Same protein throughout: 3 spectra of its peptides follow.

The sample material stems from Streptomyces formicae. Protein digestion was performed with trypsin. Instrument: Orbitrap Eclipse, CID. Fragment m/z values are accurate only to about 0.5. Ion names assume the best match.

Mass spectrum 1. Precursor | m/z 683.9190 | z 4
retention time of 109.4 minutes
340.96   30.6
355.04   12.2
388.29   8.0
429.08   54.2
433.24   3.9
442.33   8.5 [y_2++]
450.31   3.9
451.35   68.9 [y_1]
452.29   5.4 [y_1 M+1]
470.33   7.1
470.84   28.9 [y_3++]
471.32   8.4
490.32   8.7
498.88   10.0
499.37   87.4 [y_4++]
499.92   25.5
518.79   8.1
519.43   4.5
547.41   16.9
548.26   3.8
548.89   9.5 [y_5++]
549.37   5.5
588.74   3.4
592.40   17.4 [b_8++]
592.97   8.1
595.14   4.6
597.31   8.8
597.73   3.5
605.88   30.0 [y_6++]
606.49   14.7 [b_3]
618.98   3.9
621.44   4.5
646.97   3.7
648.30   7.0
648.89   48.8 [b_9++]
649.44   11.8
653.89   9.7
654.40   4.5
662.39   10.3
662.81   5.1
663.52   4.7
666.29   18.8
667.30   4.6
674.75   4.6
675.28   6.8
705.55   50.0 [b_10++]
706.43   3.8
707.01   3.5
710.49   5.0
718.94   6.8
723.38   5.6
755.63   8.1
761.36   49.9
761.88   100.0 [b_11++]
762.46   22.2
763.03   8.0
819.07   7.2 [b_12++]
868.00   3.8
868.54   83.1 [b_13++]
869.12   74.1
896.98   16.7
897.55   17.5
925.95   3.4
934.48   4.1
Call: (tmtpro)-VTTAMDLFLLLNVGGK(tmtpro)K(tmtpro) (prob. 0.99)

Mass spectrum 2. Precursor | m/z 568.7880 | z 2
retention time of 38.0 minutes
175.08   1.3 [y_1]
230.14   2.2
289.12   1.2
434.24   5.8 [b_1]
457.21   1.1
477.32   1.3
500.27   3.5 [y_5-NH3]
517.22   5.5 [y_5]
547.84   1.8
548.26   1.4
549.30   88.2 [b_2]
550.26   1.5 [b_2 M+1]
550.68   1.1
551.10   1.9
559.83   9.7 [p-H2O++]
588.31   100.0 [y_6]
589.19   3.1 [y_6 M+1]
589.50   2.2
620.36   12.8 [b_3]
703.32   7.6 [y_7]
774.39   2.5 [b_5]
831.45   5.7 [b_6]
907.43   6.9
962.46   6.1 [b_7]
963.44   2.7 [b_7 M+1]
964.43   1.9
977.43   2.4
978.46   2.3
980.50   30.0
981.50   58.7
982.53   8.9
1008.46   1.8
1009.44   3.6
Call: (tmtpro)-EDAPGGMR (prob. 0.99)

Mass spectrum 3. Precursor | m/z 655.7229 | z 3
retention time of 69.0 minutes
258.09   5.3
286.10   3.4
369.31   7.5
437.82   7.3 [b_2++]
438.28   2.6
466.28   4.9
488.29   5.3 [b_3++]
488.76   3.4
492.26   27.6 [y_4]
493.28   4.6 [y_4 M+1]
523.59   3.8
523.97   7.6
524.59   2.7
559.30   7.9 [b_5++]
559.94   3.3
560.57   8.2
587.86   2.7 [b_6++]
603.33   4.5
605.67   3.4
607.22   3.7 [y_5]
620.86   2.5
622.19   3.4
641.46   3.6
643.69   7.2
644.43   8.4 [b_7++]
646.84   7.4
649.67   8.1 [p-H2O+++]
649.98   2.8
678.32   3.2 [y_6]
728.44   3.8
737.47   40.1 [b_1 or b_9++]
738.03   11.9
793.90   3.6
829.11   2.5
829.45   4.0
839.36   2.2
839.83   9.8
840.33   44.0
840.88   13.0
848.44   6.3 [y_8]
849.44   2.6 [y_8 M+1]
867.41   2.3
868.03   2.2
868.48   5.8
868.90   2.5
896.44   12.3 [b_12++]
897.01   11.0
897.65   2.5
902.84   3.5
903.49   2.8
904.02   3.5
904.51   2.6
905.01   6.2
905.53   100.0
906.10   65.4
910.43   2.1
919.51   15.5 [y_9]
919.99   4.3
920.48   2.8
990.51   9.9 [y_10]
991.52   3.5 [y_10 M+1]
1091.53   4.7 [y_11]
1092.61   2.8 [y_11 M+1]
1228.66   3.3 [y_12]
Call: (tmtpro)-K(tmtpro)HTAAGLADLFGR (prob. 0.99)

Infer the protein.
O-methyltransferase (KY5_6672c, A0A291QIR9).

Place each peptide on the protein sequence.
EDAPGGMR (94-101), VTTAMDLFLLLNVGGKK (291-307), KHTAAGLADLFGR (307-319).

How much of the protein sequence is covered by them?
37 out of 342 residues (11%).